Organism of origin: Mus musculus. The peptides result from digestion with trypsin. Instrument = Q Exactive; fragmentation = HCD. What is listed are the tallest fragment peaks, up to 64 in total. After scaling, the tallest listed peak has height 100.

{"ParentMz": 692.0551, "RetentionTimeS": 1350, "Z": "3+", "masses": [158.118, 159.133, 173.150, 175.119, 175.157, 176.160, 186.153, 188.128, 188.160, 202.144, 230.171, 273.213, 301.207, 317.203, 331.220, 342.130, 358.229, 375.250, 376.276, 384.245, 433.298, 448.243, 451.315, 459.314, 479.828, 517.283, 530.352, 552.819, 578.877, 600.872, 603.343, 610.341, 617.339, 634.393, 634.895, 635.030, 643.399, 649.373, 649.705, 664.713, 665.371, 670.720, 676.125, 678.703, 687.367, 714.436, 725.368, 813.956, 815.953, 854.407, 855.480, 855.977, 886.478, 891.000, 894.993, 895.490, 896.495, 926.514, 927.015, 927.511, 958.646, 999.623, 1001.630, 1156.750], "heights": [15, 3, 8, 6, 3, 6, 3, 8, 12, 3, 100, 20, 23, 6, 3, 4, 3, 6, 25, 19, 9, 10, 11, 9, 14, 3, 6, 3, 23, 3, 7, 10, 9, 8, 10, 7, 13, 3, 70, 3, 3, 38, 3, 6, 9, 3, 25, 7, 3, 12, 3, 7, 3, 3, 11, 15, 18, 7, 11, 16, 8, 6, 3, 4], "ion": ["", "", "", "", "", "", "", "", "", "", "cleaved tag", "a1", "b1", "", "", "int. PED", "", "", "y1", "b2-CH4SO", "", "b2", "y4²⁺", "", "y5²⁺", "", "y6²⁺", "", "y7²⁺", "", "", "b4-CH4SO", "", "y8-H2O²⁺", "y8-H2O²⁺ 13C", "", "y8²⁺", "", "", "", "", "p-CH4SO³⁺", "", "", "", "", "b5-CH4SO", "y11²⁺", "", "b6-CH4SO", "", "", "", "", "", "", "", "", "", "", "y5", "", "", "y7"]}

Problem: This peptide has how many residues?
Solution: Residues: 13.

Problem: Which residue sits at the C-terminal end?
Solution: That is lysine (K).

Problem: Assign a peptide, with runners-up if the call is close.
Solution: [+229.1629]-AM[+15.9949]PEDEPTGPAK[+229.1629]K[+229.1629]
Confidence: very high

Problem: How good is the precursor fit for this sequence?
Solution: Calc. m/z 692.0534, error +2.4 ppm.

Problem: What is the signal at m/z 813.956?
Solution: For m/z 813.956, the assignment is y11²⁺: the last 11 residues (PEDEPTGPAKK), charge 2+.